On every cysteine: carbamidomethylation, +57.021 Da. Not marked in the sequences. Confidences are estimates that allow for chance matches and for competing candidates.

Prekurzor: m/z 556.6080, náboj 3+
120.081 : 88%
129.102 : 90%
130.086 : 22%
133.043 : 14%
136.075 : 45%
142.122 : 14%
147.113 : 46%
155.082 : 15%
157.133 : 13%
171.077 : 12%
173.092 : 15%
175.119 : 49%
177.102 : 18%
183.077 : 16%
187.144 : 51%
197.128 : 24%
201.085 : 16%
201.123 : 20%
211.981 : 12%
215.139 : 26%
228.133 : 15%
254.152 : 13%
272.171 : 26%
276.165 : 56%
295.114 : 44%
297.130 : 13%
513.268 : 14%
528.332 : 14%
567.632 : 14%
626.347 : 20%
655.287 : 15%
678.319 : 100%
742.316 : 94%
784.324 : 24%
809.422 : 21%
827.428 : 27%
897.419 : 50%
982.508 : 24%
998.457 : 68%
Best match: KPEGTINSVGFM[Oxidation]DTR, 0.90
Modified residues: oxidation on M12 | Chemical formula: C70H114N20O25S | Theoretical neutral mass: 1666.7985 Da | Explained intensity: 37% | Species: Mus musculus | Observed mass: 1666.802 Da | Order taken from the database: K1-T5, N7-S8, G10-D13
Explained peaks:
  678.32 y6-CH4SO+
  742.32 y6+
  120.08 immonium F
  276.17 y2+
  175.12 y1+
  827.43 b8+
  809.42 b8-H2O+
  626.35 b6+
  513.27 b5+

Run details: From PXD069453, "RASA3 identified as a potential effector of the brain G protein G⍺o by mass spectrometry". This sample is of Mus musculus origin. The sample: material: whole brain lysate immunoprecipitate; treatment: control IgG IP; extract: gel plug in-gel tryptic digest. The proteins underwent trypsin digestion. Measured on Q Exactive Plus.